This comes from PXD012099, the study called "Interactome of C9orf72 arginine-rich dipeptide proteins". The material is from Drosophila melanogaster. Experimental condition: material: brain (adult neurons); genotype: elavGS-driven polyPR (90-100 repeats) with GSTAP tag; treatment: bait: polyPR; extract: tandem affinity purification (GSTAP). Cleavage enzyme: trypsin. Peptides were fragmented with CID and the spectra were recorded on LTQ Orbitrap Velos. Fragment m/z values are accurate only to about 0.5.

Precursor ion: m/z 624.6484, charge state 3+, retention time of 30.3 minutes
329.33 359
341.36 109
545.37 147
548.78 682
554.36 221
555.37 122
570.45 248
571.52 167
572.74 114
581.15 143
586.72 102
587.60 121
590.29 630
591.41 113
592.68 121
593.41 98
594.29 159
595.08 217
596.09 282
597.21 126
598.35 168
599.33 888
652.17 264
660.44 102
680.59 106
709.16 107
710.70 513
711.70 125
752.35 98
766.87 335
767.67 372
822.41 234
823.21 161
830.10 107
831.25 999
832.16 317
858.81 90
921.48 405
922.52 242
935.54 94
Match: (cam)-RLQDIGVENTEDNRR (0.35)
Peaks accounted for:
b4 570.45
b10++ 592.68
y11++ 652.17
y14++ 830.10